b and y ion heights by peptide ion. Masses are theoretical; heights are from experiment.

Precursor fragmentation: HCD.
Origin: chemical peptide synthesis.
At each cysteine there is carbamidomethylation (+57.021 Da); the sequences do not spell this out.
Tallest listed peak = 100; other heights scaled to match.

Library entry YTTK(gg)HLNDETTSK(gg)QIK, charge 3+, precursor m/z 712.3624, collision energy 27
147.113 18 y(1)
260.197 9 y(2)
265.118 25 b(2)
388.255 6 y(3)
409.740 9 y(6)^2+
460.264 16 y(7)^2+
486.749 10 b(7)^2+
544.262 16 b(8)^2+
608.783 22 b(9)^2+
630.393 11 y(4)
639.320 8 y(10)^2+
659.307 26 b(10)^2+
709.831 7 b(11)^2+
717.425 49 y(5)
745.363 11 b(5)
764.392 26 y(12)^2+
818.473 73 y(6)
858.447 13 b(6)
874.416 7 b(13)^2+
885.461 22 y(13)^2+
919.521 71 y(7)
935.984 100 y(14)^2+
986.508 57 y(15)^2+
994.987 15 b(15)^2+
1048.563 15 y(8)
1087.517 9 b(8)
1163.590 22 y(9)
1216.559 8 b(9)
1277.633 12 y(10)
1317.607 9 b(10)

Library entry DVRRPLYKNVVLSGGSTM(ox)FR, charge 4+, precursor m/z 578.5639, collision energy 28
175.119 8 y(1)
285.639 3 y(4)^2+
322.187 8 y(2)
329.155 6 y(5)^2+
357.666 5 y(6)^2+
386.176 8 y(7)^2+
414.575 14 b(10)^3+
429.692 20 y(8)^2+
447.598 33 b(11)^3+
469.223 11 y(3)
485.293 26 b(12)^3+
514.303 12 b(13)^3+
514.804 6 b(8)^2+
527.305 6 b(4)
533.311 5 b(14)^3+
552.318 3 b(15)^3+
563.299 5 y(15)^3+
570.270 23 y(4)
571.825 15 b(9)^2+
581.328 3 b(16)^3+
621.359 55 b(10)^2+
657.302 17 y(5)
670.893 86 b(11)^2+
727.436 55 b(12)^2+
770.952 18 b(13)^2+
771.345 64 y(7)
799.462 8 b(14)^2+
827.973 6 b(15)^2+
858.377 100 y(8)
971.461 41 y(9)

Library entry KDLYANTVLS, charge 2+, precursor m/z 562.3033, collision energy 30
106.050 17 y(1)
219.134 83 y(2)
244.129 5 b(2)
353.182 4 b(6)^2+
357.213 8 b(3)
403.706 37 b(7)^2+
453.240 4 b(8)^2+
520.277 11 b(4)
591.314 14 b(5)
705.357 22 b(6)
806.404 84 b(7)
905.473 100 b(8)
1018.557 8 b(9)

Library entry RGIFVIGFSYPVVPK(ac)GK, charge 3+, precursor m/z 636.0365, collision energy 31
147.113 3 y(1)
343.721 3 b(6)^2+
372.232 7 b(7)^2+
374.240 4 y(3)
383.745 43 y(7)^2+
465.276 3 y(8)^2+
471.293 100 y(4)
474.282 4 b(4)
489.282 3 b(9)^2+
570.361 26 y(5)
573.351 28 b(5)
669.429 13 y(6)
686.435 28 b(6)
716.914 1 y(13)^2+
743.456 38 b(7)
766.482 86 y(7)
790.448 1 y(14)^2+
890.525 11 b(8)
929.545 7 y(8)
977.557 34 b(9)
1016.578 5 y(9)
1140.620 25 b(10)
1220.667 1 y(11)

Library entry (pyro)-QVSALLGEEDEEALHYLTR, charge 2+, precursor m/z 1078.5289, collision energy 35
175.119 16 y(1)
276.167 8 y(2)
298.140 22 b(3)
369.177 100 b(4)
389.251 14 y(3)
482.261 39 b(5)
552.314 20 y(4)
595.345 8 b(6)
652.366 4 b(7)
689.373 29 y(5)
781.360 8 y(13)^2+
802.457 16 y(6)
837.902 7 y(14)^2+
873.494 15 y(7)
1002.537 12 y(8)
1131.579 14 y(9)
1246.606 12 y(10)
1375.649 13 y(11)
1504.691 10 y(12)
1561.713 59 y(13)
1674.797 23 y(14)

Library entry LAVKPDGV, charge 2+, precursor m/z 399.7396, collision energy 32
118.086 4 y(1)
175.108 3 y(2)
185.128 15 b(2)
290.135 5 y(3)
387.187 100 y(4)
515.282 23 y(5)
614.351 14 y(6)
681.393 1 b(7)
685.388 15 y(7)

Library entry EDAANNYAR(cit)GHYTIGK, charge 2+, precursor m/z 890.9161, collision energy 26
147.113 3 y(1)
204.134 60 y(2)
245.077 4 b(2)
316.114 24 b(3)
317.218 20 y(3)
387.151 8 b(4)
418.266 42 y(4)
501.194 12 b(5)
581.329 26 y(5)
615.237 6 b(6)
640.823 7 y(11)^2+
697.844 26 y(12)^2+
718.388 15 y(6)
733.363 25 y(13)^2+
768.881 56 y(14)^2+
775.410 100 y(7)
778.300 18 b(7)
826.395 8 y(15)^2+
849.337 5 b(8)
932.495 23 y(8)
1003.532 43 y(9)
1166.595 17 y(10)
1200.503 12 b(11)
1280.638 20 y(11)
1394.681 15 y(12)
1577.698 17 b(14)

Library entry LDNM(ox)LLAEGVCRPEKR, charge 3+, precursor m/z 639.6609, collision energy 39
175.119 100 y(1)
229.118 20 b(2)
303.214 60 y(2)
343.161 26 b(3)
490.197 10 b(4)
501.269 46 y(8)^2+
529.309 23 y(4)
565.790 20 y(9)^2+
601.309 77 y(10)^2+
657.851 92 y(11)^2+
714.393 57 y(12)^2+
1130.573 6 y(9)

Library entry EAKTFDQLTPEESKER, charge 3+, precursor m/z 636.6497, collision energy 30
175.119 5 y(1)
304.162 1 y(2)
329.182 1 b(3)
410.695 3 b(7)^2+
430.230 2 b(4)
432.257 2 y(3)
437.717 60 y(7)^2+
467.237 2 b(8)^2+
488.241 12 y(8)^2+
517.761 4 b(9)^2+
519.289 8 y(4)
577.298 2 b(5)
648.331 13 y(5)
666.326 2 y(11)^2+
692.325 4 b(6)
739.860 2 y(12)^2+
777.374 10 y(6)
790.384 4 y(13)^2+
820.384 15 b(7)
854.431 3 y(14)^2+
874.427 100 y(7)
933.468 6 b(8)
975.474 14 y(8)
1034.515 3 b(9)
1088.558 2 y(9)

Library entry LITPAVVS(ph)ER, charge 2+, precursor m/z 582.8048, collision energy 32
175.119 9 y(1)
227.175 100 b(2)
304.162 16 y(2)
328.223 28 b(3)
419.197 50 y(7)^2+
469.721 22 y(8)^2+
471.160 6 y(3)
570.228 6 y(4)
669.297 11 y(5)
837.387 47 y(7)
938.434 19 y(8)
1051.518 1 y(9)